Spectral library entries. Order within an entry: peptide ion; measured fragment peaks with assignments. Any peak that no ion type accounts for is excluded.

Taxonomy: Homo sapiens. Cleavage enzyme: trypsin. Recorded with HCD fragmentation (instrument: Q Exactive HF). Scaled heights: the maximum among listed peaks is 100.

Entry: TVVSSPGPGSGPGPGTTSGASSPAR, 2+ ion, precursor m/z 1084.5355
• 173.129 | 10 (a(2))
• 175.119 | 5 (y(1))
• 187.108 | 2 (internal VS)
• 201.123 | 26 (b(2))
• 256.130 | 5 (internal PGT)
• 300.191 | 13 (b(3))
• 309.155 | 2 (internal PGPG)
• 339.165 | 5 (internal SPGP)
• 343.209 | 11 (y(3))
• 357.177 | 9 (internal PGTT)
• 369.214 | 4 (b(4)-H2O)
• 396.188 | 5 (internal PGPGS)
• 430.242 | 6 (y(4))
• 453.211 | 3 (internal PGPGSG)
• 456.244 | 9 (b(5)-H2O)
• 474.257 | 2 (b(5))
• 517.272 | 7 (y(5))
• 588.308 | 3 (y(6))
• 610.321 | 2 (b(7)-H2O)
• 645.334 | 5 (y(7))
• 732.363 | 7 (y(8))
• 770.873 | 15 (y(18)^2+)
• 833.413 | 8 (y(9))
• 838.907 | 8 (y(20)-H2O^2+)
• 847.907 | 100 (y(20)^2+)
• 851.425 | 2 (b(10)-H2O)
• 869.432 | 3 (b(10))
• 891.425 | 14 (y(21)^2+)
• 908.446 | 2 (b(11)-H2O)
• 926.448 | 3 (b(11))
• 934.936 | 3 (y(22)^2+)
• 935.437 | 4 (y(22)^2+ M+1)
• 1075.531 | 5 (p-H2O^2+)
• 1076.020 | 7 (p-NH3^2+)
• 1088.540 | 11 (y(12))
• 1145.542 | 5 (y(13))
• 1242.605 | 26 (y(14))
• 1299.631 | 22 (y(15))
• 1386.651 | 5 (y(16))
• 1540.733 | 10 (y(18))
• 1597.765 | 7 (y(19))
• 1694.809 | 32 (y(20))
• 1781.841 | 3 (y(21))
• 1868.850 | 3 (y(22))
Confidence: confident, 99%